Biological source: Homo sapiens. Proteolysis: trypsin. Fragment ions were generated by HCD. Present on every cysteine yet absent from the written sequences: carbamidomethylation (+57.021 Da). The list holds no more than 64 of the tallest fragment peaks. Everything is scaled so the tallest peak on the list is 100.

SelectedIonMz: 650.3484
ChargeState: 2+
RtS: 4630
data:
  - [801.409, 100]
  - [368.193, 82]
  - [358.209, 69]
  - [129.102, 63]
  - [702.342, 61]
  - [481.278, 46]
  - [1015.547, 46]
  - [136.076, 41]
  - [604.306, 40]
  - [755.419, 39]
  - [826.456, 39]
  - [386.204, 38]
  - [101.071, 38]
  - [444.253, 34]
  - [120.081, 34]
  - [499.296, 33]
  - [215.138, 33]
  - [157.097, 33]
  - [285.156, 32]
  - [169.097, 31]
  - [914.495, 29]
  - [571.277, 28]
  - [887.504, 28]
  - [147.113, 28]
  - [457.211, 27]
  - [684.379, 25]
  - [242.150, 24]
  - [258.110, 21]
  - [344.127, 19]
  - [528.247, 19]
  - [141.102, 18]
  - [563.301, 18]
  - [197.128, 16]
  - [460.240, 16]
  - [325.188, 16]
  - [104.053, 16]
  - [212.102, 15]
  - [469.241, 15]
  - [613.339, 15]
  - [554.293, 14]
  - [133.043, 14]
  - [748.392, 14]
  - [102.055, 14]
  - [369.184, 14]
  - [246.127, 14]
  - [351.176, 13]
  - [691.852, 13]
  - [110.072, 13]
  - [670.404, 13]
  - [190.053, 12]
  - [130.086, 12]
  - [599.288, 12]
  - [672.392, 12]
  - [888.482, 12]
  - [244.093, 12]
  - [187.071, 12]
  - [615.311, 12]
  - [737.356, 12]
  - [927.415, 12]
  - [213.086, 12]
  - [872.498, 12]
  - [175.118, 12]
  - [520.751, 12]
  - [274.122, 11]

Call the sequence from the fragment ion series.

Given a precursor m/z of 650.3484 and a charge of 2+, the neutral mass equals 1298.682 Da.

y ladder, read from the C-terminal end, beginning with water plus a proton (19.018):
y1 147.113: +128.095 = K
y3 358.209: +211.096 = a gap that may be N + P (this step gives no order)
y5 615.311: +257.102 = a gap that may be A + W, or C(+57.02) + P, or E + Q (this step gives no order)
y6 702.342: +87.031 = S
y7 801.409: +99.067 = V
y8 914.495: +113.086 = L/I
y9 1015.547: +101.052 = T
Step from the final y ion to the whole peptide (MH+): 284.14 = a gap that may be F + H, or Q + R (this step gives no order)

We read the b series from the N-terminus, starting from a proton (1.007):
b(n) 157.097: +156.090 = a gap that may be R, or G + V (this step gives no order)
b(n) 285.156: +128.059 = Q
b(n) 386.204: +101.048 = T

Sequence with mass gaps: {156.090}QTLVS{257.102}{211.096}K. Mass does not tell L from I, so L stands for either.

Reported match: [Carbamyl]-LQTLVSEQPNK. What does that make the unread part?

156.090: [Carbamyl]-L, 156.090 by calculation
257.102: EQ, 257.101 by calculation
211.096: PN, 211.096 by calculation
Calculated mass 1298.683 Da; observed 1298.682 Da.

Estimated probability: 99%
What each peak is: 147.113 -> y1, 358.209 -> y3, 615.311 -> y5, 702.342 -> y6, 801.409 -> y7, 914.495 -> y8, 1015.547 -> y9, 157.097 -> b1, 285.156 -> b2, 386.204 -> b3, 130.086 -> y1-NH3, 469.241 -> y4-NH3, 563.301 -> y10-H2O 2+, 368.193 -> b3-H2O, 481.278 -> b4-H2O, 129.102 -> a1, 197.128 -> int(TL-H2O), 212.102 -> int(PN), 215.138 -> int(TL), 258.110 -> int(EQ), 101.071 -> imm(Q), 102.055 -> imm(E)